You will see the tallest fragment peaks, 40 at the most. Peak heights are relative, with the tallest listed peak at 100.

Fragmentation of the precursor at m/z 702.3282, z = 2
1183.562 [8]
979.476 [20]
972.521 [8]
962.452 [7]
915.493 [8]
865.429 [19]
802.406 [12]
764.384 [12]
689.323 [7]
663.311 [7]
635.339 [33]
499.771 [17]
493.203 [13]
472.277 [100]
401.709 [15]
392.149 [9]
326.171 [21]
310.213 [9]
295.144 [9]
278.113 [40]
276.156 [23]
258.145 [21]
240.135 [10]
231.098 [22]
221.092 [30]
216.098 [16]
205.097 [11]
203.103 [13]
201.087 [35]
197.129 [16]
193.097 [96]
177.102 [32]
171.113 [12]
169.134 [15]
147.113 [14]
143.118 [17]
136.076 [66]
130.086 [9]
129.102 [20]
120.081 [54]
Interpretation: GYGFNTEYPVEK
Conf.: almost certain
Calculated mass: 1402.6405 Da | Precursor error: +1.0 ppm | Explained intensity: 79% | Bond coverage: 9 of 11 | Protein: Medium-chain specific acyl-CoA dehydrogenase, mitochondrial (Acadm, P45952) | Taxon: Mus musculus | Neutral mass: 1402.642 Da
Ions assigned: 147.113 y1 | 276.156 y2 | 472.277 y4 | 635.339 y5 | 764.384 y6 | 865.429 y7 | 979.476 y8 | 1183.562 y10 | 221.092 b2 | 278.113 b3 | 129.102 y1-H2O | 130.086 y1-NH3 | 258.145 y2-H2O | 962.452 y8-NH3 | 193.097 a2 | 169.134 int. PV-CO | 177.102 int. GF-CO | 197.129 int. PV | 203.103 int. TE-CO | 205.097 int. GF | 216.098 int. NT | 231.098 int. TE | 326.171 int. PVE | 120.081 imm F | 136.076 imm Y

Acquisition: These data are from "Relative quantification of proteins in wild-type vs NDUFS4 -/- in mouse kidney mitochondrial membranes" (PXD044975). Material from Mus musculus was analysed. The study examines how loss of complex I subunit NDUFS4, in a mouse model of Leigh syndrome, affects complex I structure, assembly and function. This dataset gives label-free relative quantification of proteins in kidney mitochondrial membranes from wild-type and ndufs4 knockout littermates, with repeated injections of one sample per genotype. Conditions of this sample: material: kidney mitochondrial membranes; genotype: Ndufs4 knockout (-/-); health: Leigh syndrome model; time: age 4-5 weeks. The proteins underwent trypsin digestion. The instrument was Q Exactive HF, and the fragmentation method was HCD.